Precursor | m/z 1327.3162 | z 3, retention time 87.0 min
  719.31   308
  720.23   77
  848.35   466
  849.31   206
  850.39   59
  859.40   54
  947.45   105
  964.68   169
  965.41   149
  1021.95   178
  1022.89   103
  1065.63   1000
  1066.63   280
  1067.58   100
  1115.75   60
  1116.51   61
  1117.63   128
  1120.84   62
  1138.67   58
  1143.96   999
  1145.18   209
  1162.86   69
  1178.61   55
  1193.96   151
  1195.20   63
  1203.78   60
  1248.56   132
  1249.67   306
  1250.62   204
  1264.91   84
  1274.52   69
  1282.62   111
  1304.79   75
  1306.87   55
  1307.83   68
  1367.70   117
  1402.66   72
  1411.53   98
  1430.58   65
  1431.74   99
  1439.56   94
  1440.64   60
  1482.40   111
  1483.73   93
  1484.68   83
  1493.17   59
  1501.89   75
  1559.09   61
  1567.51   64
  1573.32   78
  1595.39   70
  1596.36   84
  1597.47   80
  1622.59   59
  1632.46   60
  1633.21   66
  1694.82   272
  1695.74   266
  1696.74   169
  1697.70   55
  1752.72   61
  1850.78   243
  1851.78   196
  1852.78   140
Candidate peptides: {"[Carbamidomethyl]-ALC[Carbamidomethyl]GFTEAAAQAAYLVGVSDPNSQAGQQGLVEPTQFAR": 0.30}
Precursor neutral mass: 3978.927 Da
Identified fragments: y6 719.31, y7 848.35, y8 947.45, y10 1117.63, y13 1430.58, y18^2 964.68, y19^2 1021.95, y20^2 1065.63, y22^2 1143.96, y24^2 1249.67, y27^2 1402.66, b12 1248.56, b16 1694.82, b18 1850.78, y14-18 1483.73, y6 13C 720.23, y7 13C 849.31, b16 13C 1695.74, b18 13C 1851.78

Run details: The digest was prepared with trypsin. The spectra were recorded with CID fragmentation. Expect fragment mass errors of up to 0.5 m/z.